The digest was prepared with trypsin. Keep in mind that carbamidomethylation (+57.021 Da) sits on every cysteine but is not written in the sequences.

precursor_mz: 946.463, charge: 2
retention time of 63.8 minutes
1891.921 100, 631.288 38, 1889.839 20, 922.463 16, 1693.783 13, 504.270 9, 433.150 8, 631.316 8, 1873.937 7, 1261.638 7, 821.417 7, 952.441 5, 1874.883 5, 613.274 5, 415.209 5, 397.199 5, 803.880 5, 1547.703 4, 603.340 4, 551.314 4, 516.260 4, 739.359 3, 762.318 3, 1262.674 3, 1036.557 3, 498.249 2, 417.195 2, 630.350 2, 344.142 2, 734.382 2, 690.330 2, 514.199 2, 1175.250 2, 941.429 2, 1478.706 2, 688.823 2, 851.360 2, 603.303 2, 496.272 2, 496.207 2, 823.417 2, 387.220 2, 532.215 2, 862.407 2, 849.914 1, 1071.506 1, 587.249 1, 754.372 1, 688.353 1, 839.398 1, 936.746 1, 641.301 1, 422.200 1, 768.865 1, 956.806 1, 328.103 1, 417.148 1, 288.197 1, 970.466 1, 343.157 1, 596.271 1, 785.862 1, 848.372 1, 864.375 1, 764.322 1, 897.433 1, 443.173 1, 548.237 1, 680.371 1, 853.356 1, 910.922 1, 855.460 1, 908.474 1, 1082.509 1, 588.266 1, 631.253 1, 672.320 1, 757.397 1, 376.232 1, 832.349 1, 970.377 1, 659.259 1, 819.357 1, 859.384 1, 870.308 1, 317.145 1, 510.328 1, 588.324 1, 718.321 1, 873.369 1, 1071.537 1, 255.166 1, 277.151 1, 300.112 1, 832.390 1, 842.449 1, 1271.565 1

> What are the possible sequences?
VVSETDPQ[Deamidated]ITSMVESIR
Conf.: high
Other contenders: none

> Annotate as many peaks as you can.
288.20 (y2+); 504.27 (y4+); 603.34 (y5+); 734.38 (y6+); 821.42 (y7+); 922.46 (y8+); 1261.64 (y11+); 631.32 (y11++); 688.82 (y12++); 739.36 (y13++); 803.88 (y14++); 1693.78 (y15+); 415.21 (b4+); 516.26 (b5+); 631.29 (b6+); 970.47 (b9+); 1071.51 (b10+); 397.20 (b4-H2O+); 498.25 (b5-H2O+); 613.27 (b6-H2O+); 952.44 (b9-H2O+); 1271.57 (b12-H2O+); 387.22 (a4+); 1891.92 (precursor+); 417.20 (VSET internal); 433.15 (SETD internal); 443.17 (ETDP internal)

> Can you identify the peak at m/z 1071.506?
The annotation at m/z 1071.506 is b10+, which stands for the first 10 residues (VVSETDPQIT), charge 1+.

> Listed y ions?
y2, y4, y5, y6, y7, y8, y11, y12, y13, y14 and y15.